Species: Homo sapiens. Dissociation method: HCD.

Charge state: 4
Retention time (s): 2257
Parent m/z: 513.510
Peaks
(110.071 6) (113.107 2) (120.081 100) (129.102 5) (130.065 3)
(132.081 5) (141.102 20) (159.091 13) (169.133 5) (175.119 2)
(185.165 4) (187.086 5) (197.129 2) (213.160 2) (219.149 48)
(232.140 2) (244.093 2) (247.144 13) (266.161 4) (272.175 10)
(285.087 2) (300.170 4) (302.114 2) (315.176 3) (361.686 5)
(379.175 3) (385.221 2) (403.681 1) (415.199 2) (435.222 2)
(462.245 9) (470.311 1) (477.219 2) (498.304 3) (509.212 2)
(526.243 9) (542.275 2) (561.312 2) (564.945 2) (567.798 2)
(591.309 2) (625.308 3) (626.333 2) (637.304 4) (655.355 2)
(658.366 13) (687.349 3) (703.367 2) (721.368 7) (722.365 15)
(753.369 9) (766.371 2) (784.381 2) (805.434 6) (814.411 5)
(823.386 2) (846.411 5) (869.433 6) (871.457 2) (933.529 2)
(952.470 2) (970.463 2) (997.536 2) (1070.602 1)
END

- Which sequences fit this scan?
  - FVLWDQQHKFPVFM(+15.99)GR (0.90)

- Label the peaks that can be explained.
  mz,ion
110.071,H immonium
120.081,F immonium
159.091,W immonium
169.133,internal PV-CO
175.119,y1
185.165,internal VL-CO
197.129,internal PV
213.160,internal VL
219.149,a2
232.140,y2
244.093,internal DQ
247.144,b2
266.161,internal HK
272.175,internal LW-CO
300.170,internal LW
302.114,internal WD
315.176,y3-CH4SO
361.686,y6++
379.175,y3
415.199,internal LWD
435.222,y7++
462.245,y4-CH4SO
509.212,y4-NH3
526.243,y4
561.312,y5-CH4SO
567.798,y9++
625.308,y5
658.366,y6-CH4SO
687.349,y11-NH3++
721.368,y12-CH4SO++
722.365,y6
753.369,y12++
805.434,y7-CH4SO
814.411,y13-CH4SO++
846.411,y13++
869.433,y7
933.529,y8-CH4SO
997.536,y8